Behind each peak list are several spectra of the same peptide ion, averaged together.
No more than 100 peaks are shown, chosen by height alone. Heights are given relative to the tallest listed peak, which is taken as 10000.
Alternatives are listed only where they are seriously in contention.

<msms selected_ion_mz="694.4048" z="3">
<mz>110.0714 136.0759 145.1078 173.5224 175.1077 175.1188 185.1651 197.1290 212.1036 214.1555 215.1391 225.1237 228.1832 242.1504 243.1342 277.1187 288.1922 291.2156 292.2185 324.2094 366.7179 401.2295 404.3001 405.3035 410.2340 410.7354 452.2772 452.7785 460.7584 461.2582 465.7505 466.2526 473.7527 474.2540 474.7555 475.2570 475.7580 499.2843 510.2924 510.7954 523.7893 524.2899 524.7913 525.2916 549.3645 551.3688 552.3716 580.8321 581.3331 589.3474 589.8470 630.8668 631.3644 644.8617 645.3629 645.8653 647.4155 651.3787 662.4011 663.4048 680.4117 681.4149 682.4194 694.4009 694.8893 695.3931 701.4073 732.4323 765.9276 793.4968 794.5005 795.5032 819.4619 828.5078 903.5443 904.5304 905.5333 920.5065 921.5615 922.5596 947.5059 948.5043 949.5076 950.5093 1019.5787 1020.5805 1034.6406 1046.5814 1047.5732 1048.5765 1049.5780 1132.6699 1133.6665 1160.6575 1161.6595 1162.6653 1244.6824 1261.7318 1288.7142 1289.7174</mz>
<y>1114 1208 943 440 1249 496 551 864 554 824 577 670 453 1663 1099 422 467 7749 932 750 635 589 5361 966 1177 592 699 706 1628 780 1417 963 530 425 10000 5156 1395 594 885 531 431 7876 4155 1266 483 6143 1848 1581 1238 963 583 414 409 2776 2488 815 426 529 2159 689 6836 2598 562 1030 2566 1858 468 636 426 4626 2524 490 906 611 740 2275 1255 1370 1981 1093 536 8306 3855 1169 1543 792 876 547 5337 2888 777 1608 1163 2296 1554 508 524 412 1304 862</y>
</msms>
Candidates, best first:
  (+144.10)-RFNIGSEVIQIEFLK(+144.10): confident
Mods: an iTRAQ 4-plex tag on the N-terminus and an iTRAQ 4-plex tag on K15
Calculated mass: 2080.1924 Da
Backbone bonds with an ion: 10 of 14
Stretches of unproven order: R1-G5
Interpreted peaks: tag ion (145.11); internal IQ-CO (214.16); internal IE-CO (215.14); internal IE-H2O (225.12); internal IQ (242.15); internal IE (243.13); internal EF (277.12); y1 (291.22); y1 M+1 (292.22); b5++ (366.72); b6-H2O++ (401.23); y2 (404.30); y2 M+1 (405.30); b6++ (410.23); b6++ M+1 (410.74); y6-H2O++ (452.28); y6-H2O++ M+1 (452.78); b7-H2O++ (465.75); b7-H2O++ M+1 (466.25); b7++ (474.76); b7++ M+1 (475.26); b7++ M+2 (475.76); b8++ (524.29); b8++ M+1 (524.79); b8++ M+2 (525.29); y3 (551.37); y3 M+1 (552.37); b9++ (580.83); b9++ M+1 (581.33); b10++ (644.86); b10++ M+1 (645.36); b10++ M+2 (645.87); y4-H2O (662.40); y4-H2O M+1 (663.40); y4 (680.41); y4 M+1 (681.41); y4 M+2 (682.42); precursor+++ (694.40); b11++ (701.41); b5 (732.43); b12++ (765.93); y5 (793.50); y5 M+1 (794.50); y5 M+2 (795.50); b6 (819.46); y6-H2O (903.54); y6-NH3 (904.53); y6-NH3 M+1 (905.53); a7 (920.51); y6 (921.56); y6 M+1 (922.56); b7 (948.50); b7 M+1 (949.51); b7 M+2 (950.51); a8 (1019.58); a8 M+1 (1020.58); y7 (1034.64); b8 (1047.57); b8 M+1 (1048.58); b8 M+2 (1049.58); a9 (1132.67); a9 M+1 (1133.67); b9 (1160.66); b9 M+1 (1161.66); b9 M+2 (1162.67); b10 (1288.71); b10 M+1 (1289.72)

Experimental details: The biological source of the sample is Plasmodium falciparum. The experiment used HCD for fragmentation.